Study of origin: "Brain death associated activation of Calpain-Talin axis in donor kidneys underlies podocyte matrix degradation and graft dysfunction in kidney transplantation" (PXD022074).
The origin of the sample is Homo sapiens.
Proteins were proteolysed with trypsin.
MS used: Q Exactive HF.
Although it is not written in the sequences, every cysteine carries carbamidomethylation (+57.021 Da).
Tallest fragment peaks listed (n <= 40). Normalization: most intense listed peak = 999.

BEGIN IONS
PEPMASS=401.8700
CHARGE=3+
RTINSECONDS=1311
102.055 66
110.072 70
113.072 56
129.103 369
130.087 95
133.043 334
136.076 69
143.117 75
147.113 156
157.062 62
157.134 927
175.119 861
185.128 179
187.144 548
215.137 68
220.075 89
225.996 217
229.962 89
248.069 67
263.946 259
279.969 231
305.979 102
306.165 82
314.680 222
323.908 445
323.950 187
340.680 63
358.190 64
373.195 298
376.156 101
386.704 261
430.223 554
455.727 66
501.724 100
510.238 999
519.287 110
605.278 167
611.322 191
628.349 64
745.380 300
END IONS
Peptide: ALCSGSPAERR
Estimated confidence: almost certain
Modifications: only the fixed ones
Chemical formula: C47H82N18O17S
Calculated monoisotopic mass: 1202.5826 Da
Species: Homo sapiens
Precursor neutral mass: 1202.588 Da
Residues whose order the peaks leave open: A1-L2, P7-R10
Assignments:
510.238  y9^2
157.134  a2
175.119  y1
430.223  y8^2
133.043  imm C(cam)
386.704  y7^2
314.680  y5^2
611.322  y5-NH3
185.128  b2
501.724  y9-NH3^2
220.075  int(CS-CO)
306.165  y5-NH3^2
248.069  int(CS)
102.055  imm E
628.349  y5
358.190  y6^2